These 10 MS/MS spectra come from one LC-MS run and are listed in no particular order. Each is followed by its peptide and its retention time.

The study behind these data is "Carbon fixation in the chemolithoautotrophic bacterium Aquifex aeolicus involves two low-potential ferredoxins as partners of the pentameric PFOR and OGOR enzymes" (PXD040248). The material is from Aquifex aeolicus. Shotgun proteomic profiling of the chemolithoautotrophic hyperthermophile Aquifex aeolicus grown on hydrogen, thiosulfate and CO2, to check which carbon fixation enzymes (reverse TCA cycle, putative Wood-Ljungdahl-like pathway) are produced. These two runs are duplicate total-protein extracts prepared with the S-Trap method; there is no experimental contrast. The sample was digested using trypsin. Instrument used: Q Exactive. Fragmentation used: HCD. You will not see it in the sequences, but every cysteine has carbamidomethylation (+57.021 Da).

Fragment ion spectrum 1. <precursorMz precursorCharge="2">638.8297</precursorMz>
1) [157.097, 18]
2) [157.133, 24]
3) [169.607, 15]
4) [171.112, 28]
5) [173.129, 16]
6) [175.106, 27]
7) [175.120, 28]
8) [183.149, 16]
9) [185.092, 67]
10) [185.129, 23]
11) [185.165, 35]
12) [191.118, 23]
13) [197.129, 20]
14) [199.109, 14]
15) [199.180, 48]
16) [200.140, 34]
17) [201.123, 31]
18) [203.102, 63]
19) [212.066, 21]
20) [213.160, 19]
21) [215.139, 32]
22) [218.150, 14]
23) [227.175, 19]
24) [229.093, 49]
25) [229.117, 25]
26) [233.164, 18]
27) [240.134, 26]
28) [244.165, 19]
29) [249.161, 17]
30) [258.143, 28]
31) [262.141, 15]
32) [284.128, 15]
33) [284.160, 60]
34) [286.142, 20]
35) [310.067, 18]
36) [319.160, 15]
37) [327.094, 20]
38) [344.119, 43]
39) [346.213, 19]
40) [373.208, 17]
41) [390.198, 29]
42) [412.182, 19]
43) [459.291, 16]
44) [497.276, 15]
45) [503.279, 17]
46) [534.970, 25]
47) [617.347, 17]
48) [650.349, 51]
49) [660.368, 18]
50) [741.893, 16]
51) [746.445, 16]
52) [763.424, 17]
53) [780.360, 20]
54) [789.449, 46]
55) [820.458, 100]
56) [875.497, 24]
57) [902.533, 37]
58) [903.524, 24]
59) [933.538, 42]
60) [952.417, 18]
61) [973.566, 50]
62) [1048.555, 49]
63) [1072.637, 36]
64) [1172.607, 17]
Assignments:
  262.141 y2
  319.160 y3
  390.198 y4
  503.279 y5
  650.349 y6
  763.424 y7
  820.458 y8
  933.538 y9
  1048.555 y10
  229.093 b2
  344.119 b3
  212.066 b2-NH3
  327.094 b3-NH3
  286.142 internal DLG
Sequence: NNDLGIFIAGDK (0.99)
Recorded at 108.5 min

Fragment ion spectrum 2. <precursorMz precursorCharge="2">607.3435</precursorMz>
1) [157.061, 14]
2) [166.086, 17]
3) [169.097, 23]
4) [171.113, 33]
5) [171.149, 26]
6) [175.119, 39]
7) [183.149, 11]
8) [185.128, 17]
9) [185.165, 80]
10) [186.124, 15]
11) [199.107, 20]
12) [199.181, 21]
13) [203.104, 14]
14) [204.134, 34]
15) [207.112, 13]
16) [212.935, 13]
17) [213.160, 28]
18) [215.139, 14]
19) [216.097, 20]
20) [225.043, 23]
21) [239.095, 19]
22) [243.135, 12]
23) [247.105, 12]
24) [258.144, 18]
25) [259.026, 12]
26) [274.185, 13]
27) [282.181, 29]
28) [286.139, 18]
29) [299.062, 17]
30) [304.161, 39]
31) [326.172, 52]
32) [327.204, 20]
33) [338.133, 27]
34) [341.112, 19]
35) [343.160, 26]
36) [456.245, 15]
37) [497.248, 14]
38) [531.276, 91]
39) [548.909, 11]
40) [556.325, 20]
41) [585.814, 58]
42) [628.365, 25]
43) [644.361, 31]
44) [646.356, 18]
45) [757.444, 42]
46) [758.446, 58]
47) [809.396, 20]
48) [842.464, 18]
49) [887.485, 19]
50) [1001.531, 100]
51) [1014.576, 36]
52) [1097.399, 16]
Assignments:
  175.119 y1
  304.161 y2
  758.446 y6
  887.485 y7
  1001.531 y8
  213.160 b2
  327.204 b3
  456.245 b4
  185.165 a2
  343.160 internal VNE
Sequence: IVNELIIDER (0.99)
Recorded at 91.3 min

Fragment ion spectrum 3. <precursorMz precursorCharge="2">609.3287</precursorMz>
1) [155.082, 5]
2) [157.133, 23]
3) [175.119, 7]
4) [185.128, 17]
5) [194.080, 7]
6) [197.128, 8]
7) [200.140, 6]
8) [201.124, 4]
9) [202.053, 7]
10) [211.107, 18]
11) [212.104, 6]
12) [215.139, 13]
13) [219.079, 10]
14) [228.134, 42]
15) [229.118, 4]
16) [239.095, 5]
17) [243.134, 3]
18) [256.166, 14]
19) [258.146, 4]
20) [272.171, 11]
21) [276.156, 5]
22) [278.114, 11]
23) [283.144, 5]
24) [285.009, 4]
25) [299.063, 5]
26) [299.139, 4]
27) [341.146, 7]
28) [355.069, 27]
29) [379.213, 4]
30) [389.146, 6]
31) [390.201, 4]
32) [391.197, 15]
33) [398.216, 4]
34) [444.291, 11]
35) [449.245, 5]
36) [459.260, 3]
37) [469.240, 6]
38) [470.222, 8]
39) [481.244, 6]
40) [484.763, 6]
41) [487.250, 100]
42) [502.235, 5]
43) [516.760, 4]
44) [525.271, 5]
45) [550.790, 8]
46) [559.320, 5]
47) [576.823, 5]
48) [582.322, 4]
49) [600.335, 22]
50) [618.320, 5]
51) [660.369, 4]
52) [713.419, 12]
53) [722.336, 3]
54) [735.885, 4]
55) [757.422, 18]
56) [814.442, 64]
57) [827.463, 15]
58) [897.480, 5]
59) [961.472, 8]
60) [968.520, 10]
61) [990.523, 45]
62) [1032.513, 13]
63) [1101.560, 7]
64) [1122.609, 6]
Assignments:
  276.156 y2
  390.201 y3
  487.250 y4
  600.335 y5
  713.419 y6
  827.463 y7
  990.523 y8
  228.134 b2
  391.197 b3
  618.320 b5
  258.146 y2-H2O
  469.240 y4-H2O
  470.222 y4-NH3
  582.322 y5-H2O
  1101.560 y9-NH3
  550.790 y9-H2O^2+
  211.107 b2-NH3
  200.140 a2
  212.104 internal PN
  278.114 internal YN
  341.146 internal PNE
Sequence: VQYNLLPNEK (0.99)
Probable second peptide in the scan: AIAM(ox)GPTDGLVR (2+, m/z 608.82): y1 175.119, b2 185.128, b3 256.166, y4 444.291, y5 559.320, y6 660.369, y7 757.422, y8 814.442, y9 961.472, y10 1032.513
Recorded at 78.3 min

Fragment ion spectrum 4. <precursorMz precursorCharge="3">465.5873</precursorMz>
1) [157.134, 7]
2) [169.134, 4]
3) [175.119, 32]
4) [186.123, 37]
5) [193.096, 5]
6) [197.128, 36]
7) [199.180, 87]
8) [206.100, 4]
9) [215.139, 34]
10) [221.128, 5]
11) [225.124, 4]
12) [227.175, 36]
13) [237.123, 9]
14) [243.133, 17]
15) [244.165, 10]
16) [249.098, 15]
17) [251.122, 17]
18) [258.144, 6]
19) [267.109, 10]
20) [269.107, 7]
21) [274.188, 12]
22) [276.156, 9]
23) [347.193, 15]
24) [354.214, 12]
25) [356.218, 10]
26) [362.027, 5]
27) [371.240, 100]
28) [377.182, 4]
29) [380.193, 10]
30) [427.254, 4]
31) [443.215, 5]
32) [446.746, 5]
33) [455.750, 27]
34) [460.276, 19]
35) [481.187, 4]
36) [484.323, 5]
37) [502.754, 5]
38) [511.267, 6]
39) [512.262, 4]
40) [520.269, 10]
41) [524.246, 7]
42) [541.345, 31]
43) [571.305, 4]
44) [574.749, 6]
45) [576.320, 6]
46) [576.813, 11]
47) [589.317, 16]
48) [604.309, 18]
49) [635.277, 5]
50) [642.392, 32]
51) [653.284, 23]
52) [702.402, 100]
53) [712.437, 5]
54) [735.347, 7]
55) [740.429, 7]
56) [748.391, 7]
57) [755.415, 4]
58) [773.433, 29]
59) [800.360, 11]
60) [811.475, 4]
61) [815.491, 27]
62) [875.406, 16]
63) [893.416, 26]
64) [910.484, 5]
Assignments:
  175.119 y1
  274.188 y2
  371.240 y3
  186.123 y3^2+
  484.323 y4
  541.345 y5
  642.392 y6
  773.433 y7
  910.484 y8
  455.750 y8^2+
  520.269 y9^2+
  576.813 y10^2+
  243.133 b2
  356.218 b3
  377.182 b6^2+
  354.214 y3-NH3
  755.415 y7-H2O
  446.746 y8-H2O^2+
  511.267 y9-H2O^2+
  225.124 b2-H2O
  604.309 b5-H2O
  735.347 b6-H2O
  893.416 b8-H2O
  215.139 a2
  169.134 internal PV-CO
  197.128 internal PV
  249.098 internal EH-H2O
  267.109 internal EH
  269.107 internal HM
  380.193 internal IEH
Sequence: ELIEHMTGLPVR (0.99)
Probable second peptide in the scan: LLLELAEK (2+, m/z 464.79): b2 227.175, y2 276.156, y3 347.193, y4 460.276, y5 589.317, y6 702.402, y7 815.491
Recorded at 96.8 min

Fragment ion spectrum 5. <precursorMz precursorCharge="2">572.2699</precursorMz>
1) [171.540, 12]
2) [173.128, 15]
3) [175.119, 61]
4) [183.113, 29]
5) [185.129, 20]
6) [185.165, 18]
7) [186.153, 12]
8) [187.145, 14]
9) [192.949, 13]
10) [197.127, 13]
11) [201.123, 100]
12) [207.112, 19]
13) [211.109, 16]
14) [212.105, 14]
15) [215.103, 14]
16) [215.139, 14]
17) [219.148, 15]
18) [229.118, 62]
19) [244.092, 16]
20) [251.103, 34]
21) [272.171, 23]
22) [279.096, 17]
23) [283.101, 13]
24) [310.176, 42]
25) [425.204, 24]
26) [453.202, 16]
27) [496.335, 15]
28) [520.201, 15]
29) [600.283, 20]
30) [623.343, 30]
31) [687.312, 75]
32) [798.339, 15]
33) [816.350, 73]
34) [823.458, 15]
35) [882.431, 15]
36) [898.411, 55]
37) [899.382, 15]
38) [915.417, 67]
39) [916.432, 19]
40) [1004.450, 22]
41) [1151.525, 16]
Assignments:
  175.119 y1
  453.202 y3
  600.283 y4
  687.312 y5
  816.350 y6
  915.417 y7
  229.118 b2
  798.339 y6-H2O
  898.411 y7-NH3
  211.109 b2-H2O
  310.176 b3-H2O
  201.123 a2
  251.103 internal YD-CO
  279.096 internal YD
Sequence: EVVESFYDR (0.99)
Recorded at 74.9 min

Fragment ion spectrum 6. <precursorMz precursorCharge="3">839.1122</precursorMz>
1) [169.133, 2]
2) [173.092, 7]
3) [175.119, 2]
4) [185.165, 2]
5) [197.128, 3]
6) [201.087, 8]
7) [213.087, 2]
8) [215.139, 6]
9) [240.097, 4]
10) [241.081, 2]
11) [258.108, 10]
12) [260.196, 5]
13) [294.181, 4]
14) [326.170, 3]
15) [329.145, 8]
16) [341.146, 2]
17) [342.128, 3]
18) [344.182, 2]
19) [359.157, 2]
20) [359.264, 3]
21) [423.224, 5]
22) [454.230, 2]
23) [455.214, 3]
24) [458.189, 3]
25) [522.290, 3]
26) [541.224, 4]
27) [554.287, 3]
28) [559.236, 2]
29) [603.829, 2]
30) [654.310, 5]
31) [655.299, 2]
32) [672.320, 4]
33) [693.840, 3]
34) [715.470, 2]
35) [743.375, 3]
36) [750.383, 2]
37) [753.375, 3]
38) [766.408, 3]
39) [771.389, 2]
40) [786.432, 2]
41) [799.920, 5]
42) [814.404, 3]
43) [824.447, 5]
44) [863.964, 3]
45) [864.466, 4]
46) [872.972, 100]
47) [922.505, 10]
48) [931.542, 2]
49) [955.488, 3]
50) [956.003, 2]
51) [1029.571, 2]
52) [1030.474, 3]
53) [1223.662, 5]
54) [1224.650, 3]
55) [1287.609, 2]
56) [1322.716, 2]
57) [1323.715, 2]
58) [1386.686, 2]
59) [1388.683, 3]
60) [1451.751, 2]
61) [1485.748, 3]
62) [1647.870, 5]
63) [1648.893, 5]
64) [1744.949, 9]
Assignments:
  260.196 y2
  359.264 y3
  715.470 y6
  931.542 y8
  1223.662 y10
  1322.716 y11
  1451.751 y12
  1647.870 y14
  824.447 y14^2+
  1744.949 y15
  872.972 y15^2+
  922.505 y16^2+
  1029.571 y18^2+
  201.087 b2
  329.145 b3
  458.189 b4
  559.236 b5
  672.320 b6
  771.389 b7
  522.290 y9-NH3^2+
  863.964 y15-H2O^2+
  864.466 y15-NH3^2+
  541.224 b5-H2O
  654.310 b6-H2O
  655.299 b6-NH3
  753.375 b7-H2O
  173.092 a2
  169.133 internal VP-CO
  197.128 internal VP
  215.139 internal TL
  240.097 internal EQ-H2O
  258.108 internal EQ
  294.181 internal VPP
  326.170 internal PVE
  341.146 internal QET-H2O
  344.182 internal ETL
  359.157 internal QET
  423.224 internal PPVE
  1323.715 y11 isotope
Sequence: AEQETLVPPVEVYETDKEVVIK (0.99)
Recorded at 126.4 min

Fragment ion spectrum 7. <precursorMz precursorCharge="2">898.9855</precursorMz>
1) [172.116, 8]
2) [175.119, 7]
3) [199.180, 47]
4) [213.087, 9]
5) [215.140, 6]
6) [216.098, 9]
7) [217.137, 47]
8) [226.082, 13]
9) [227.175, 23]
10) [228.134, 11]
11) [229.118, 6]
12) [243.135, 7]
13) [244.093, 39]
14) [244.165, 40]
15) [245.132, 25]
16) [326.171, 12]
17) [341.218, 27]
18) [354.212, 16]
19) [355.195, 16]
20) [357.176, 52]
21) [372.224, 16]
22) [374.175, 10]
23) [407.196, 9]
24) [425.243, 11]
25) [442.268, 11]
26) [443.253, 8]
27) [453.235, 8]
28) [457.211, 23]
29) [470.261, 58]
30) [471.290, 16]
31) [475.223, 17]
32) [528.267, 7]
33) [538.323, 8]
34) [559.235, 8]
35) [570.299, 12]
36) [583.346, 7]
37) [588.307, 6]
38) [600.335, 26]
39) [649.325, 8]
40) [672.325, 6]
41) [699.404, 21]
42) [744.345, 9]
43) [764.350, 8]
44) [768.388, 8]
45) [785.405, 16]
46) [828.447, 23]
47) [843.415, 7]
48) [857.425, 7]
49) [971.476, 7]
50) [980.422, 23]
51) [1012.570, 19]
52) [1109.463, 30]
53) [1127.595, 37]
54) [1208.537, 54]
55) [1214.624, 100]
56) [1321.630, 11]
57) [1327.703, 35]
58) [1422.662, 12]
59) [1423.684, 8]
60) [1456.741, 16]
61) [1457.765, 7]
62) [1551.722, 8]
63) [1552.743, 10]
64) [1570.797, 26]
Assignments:
  244.165 y2
  372.224 y3
  471.290 y4
  600.335 y5
  699.404 y6
  828.447 y7
  1012.570 y9
  1127.595 y10
  1214.624 y11
  1327.703 y12
  1456.741 y13
  1570.797 y14
  227.175 b2
  341.218 b3
  470.261 b4
  583.346 b5
  785.405 b7
  354.212 y3-H2O
  355.195 y3-NH3
  453.235 b4-NH3
  199.180 a2
  442.268 a4
  215.140 internal EL-CO
  216.098 internal NE-CO
  226.082 internal NE-H2O
  228.134 internal IN
  229.118 internal DI
  243.135 internal EL
  244.093 internal NE
  357.176 internal INE
Sequence: IINELSDIAEVEVQPK (0.99)
Probable second peptide in the scan: MIETIVETDDELMEK (2+, m/z 898.42): b2 245.132, b3 374.175, y3 407.196, b4 475.223, b5 588.307, y5 649.325, y6 764.350, y8 980.422, y9 1109.463, y10 1208.537, y12 1422.662
Recorded at 127.3 min

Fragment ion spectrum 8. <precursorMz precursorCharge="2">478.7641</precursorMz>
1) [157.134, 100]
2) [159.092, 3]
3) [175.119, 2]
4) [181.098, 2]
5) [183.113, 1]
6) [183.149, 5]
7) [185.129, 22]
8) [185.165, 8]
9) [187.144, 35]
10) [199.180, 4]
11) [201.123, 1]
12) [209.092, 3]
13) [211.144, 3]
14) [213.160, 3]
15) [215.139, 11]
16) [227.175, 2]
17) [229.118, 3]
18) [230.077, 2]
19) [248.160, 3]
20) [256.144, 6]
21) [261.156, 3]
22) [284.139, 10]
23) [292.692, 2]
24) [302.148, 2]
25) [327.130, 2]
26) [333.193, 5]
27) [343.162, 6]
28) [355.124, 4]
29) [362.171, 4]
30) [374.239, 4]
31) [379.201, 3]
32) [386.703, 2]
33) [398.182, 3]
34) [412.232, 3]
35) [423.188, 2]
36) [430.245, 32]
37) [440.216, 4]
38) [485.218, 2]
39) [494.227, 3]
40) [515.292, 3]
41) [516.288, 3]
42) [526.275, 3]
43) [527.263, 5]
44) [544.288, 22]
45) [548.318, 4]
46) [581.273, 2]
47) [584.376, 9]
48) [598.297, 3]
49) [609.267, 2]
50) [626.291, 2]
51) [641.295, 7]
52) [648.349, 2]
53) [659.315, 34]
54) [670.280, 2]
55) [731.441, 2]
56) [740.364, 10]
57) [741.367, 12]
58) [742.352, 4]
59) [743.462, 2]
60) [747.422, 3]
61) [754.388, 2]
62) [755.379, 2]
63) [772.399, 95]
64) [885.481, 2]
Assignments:
  333.193 y2
  430.245 y3
  544.288 y4
  659.315 y5
  772.399 y6
  386.703 y6^2+
  885.481 y7
  185.129 b2
  412.232 y3-H2O
  526.275 y4-H2O
  527.263 y4-NH3
  754.388 y6-H2O
  755.379 y6-NH3
  157.134 a2
  199.180 internal II-CO
  201.123 internal ID-CO
  227.175 internal II
  229.118 internal ID
  230.077 internal DN
  256.144 internal PW-CO
  284.139 internal PW
  327.130 internal DNP
  343.162 internal IDN
  398.182 internal NPW
  440.216 internal IDNP
  159.092 imm W
Sequence: AIIDNPWK (0.99)
Recorded at 87.5 min

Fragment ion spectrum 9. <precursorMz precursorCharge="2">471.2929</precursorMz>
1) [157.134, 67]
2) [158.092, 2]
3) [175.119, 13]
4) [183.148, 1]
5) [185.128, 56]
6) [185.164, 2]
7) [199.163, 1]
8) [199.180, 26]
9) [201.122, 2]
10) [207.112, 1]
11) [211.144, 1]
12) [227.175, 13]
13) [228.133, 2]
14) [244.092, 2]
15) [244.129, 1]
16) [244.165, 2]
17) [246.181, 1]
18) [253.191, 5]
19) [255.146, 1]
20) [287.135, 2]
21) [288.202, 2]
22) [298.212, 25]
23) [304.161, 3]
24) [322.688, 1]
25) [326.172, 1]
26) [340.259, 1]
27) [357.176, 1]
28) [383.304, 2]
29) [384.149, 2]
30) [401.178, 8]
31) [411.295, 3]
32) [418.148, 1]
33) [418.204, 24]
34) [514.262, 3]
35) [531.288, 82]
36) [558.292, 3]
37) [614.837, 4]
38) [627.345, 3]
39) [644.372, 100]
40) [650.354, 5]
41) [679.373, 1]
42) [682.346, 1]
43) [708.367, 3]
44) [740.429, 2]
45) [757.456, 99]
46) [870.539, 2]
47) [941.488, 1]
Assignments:
  175.119 y1
  304.161 y2
  418.204 y3
  531.288 y4
  644.372 y5
  322.688 y5^2+
  757.456 y6
  870.539 y7
  185.128 b2
  298.212 b3
  411.295 b4
  158.092 y1-NH3
  287.135 y2-NH3
  401.178 y3-NH3
  514.262 y4-NH3
  627.345 y5-NH3
  740.429 y6-NH3
  157.134 a2
  383.304 a4
  199.180 internal LL-CO
  227.175 internal LL
  228.133 internal IN
  244.092 internal NE
  340.259 internal LLL
  357.176 internal INE
Sequence: ALLLINER (0.99)
Recorded at 84.1 min

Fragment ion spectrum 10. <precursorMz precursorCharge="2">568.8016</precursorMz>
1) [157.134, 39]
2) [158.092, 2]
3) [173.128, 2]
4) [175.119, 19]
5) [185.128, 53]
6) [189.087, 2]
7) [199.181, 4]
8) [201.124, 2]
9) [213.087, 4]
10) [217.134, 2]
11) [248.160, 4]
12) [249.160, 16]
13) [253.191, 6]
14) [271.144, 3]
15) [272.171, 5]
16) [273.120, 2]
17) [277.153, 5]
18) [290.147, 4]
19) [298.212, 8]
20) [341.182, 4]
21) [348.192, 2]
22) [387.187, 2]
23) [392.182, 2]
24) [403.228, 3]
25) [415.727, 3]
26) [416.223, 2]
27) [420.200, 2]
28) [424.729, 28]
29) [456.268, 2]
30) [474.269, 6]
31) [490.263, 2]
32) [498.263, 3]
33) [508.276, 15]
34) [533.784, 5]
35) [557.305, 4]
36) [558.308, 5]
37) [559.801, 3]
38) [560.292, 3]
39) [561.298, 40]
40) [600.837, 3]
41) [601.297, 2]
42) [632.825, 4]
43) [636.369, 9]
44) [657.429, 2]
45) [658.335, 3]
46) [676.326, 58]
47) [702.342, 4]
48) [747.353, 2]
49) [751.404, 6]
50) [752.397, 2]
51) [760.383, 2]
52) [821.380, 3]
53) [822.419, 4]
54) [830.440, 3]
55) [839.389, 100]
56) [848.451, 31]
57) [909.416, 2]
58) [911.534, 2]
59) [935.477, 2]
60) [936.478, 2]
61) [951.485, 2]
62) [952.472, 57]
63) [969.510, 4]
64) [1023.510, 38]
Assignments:
  175.119 y1
  290.147 y2
  403.228 y3
  474.269 y4
  561.298 y5
  676.326 y6
  839.389 y7
  420.200 y7^2+
  952.472 y8
  1023.510 y9
  185.128 b2
  298.212 b3
  158.092 y1-NH3
  273.120 y2-NH3
  821.380 y7-H2O
  157.134 a2
  559.801 parent-H2O^2+
  560.292 parent-NH3^2+
  249.160 internal IY-CO
  277.153 internal IY
  348.192 internal AIY
  387.187 internal DSAL
  392.182 internal IYD
Sequence: IAIYDSALDR (0.99)
Recorded at 86.1 min